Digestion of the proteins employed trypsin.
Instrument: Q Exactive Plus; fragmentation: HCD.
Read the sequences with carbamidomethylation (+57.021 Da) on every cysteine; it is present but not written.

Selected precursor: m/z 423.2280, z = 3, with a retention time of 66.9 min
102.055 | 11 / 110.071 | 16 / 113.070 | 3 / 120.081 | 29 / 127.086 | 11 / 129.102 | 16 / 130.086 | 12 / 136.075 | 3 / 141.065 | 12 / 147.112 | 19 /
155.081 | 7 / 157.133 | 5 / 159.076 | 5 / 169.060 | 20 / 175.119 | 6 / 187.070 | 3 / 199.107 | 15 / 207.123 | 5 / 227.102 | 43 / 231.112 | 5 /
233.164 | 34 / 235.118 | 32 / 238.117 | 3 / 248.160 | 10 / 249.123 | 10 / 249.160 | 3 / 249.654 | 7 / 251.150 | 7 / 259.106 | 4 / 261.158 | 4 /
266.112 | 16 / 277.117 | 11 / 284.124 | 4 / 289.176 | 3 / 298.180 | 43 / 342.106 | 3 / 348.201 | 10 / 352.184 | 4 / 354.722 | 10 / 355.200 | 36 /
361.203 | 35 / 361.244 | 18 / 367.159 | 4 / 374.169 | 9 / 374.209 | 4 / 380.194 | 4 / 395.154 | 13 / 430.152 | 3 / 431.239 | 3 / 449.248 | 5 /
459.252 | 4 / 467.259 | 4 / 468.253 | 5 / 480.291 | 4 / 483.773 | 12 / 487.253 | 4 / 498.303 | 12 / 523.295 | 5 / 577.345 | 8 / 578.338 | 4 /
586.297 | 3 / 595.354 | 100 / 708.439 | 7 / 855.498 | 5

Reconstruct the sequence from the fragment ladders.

The uncharged mass of the precursor at m/z 423.2280 (3+) is 1266.662 Da.

y series from the C-terminal end, starting value H2O + H+ (19.018):
y1 147.112: +128.094 = K
y2 248.160: +101.048 = T
y3 361.244: +113.084 = L/I
y4 498.303: +137.059 = H
y5 595.354: +97.051 = P
y6 708.439: +113.085 = L/I
y7 855.498: +147.059 = F
Step from the final y ion to the whole peptide (MH+): 412.17 = a gap, left open

The b series is read from the N-terminus and starts from a proton (1.007):
b(n) 187.070: +186.063 = maybe W, or A + D, or E + G; order not shown
b(n) 284.124: +97.054 = P

Given the precursor mass, the b ion at 284.124 and the y ion at 855.498 break bonds that are 129.05 apart: E

Reading, N- to C-terminus: [186.063 Da]PEFLPHLTK (unresolved stretches are given as masses). Mass does not tell L from I, so L stands for either.

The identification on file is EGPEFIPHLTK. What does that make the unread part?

The gap of 186.063 is EG, calculated 186.064.
Peptide mass: 1266.661 Da (calculated).

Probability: 0.99
Assignments:
m/z 147.112: y1
m/z 248.160: y2
m/z 361.244: y3
m/z 498.303: y4
m/z 249.654: y4++
m/z 595.354: y5
m/z 298.180: y5++
m/z 708.439: y6
m/z 354.722: y6++
m/z 855.498: y7
m/z 361.203: y9+++
m/z 187.070: b2
m/z 284.124: b3
m/z 129.102: y1-H2O
m/z 130.086: y1-NH3
m/z 480.291: y4-H2O
m/z 577.345: y5-H2O
m/z 289.176: y5-H2O++
m/z 483.773: y8-H2O++
m/z 169.060: b2-H2O
m/z 266.112: b3-H2O
m/z 395.154: b4-H2O
m/z 102.055: a1
m/z 159.076: a2
m/z 127.086: internal-GP-CO
m/z 155.081: internal-GP
m/z 199.107: internal-PE-CO
m/z 207.123: internal-PH-CO
m/z 227.102: internal-PE
m/z 233.164: internal-FI-CO
m/z 235.118: internal-PH
m/z 249.123: internal-EF-CO
m/z 251.150: internal-HL
m/z 259.106: internal-EF-H2O
m/z 261.158: internal-FI
m/z 277.117: internal-EF
m/z 348.201: internal-IPH
m/z 374.169: internal-PEF
m/z 449.248: internal-PHLT
m/z 487.253: internal-PEFI
m/z 110.071: immonium H
m/z 120.081: immonium F